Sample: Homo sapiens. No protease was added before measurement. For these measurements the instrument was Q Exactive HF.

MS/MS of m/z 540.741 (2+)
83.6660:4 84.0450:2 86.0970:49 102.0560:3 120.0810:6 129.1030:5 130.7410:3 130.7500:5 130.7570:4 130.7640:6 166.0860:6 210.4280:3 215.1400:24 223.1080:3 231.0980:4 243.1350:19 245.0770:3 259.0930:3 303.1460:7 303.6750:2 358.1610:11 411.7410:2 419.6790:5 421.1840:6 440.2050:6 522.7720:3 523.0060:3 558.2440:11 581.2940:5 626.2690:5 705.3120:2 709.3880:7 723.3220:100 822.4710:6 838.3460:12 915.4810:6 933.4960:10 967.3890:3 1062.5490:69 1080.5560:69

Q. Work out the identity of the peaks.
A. imm E-H2O = 84.0450, imm L/I = 86.0970, imm E = 102.0560, imm F = 120.0810, y1 = 166.0860, a2 = 215.1400, b2 = 243.1350, ED internal = 245.0770, y2 = 303.1460, b3 = 358.1610, y7^2+ = 419.6790, PGEH internal = 421.1840, y3 = 440.2050, PGEHH internal = 558.2440, y5 = 626.2690, y6-H2O = 705.3120, y6 = 723.3220, y7 = 838.3460, y8 = 967.3890

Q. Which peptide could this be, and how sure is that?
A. IEDPGEHHF
Confidence: high
Other contenders: -

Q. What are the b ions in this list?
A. b2 and b3.

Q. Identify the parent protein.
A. Galactocerebrosidase (GALC, P54803), residues 520 to 528.

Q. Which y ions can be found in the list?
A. y1, y2, y3, y5, y6, y7 and y8.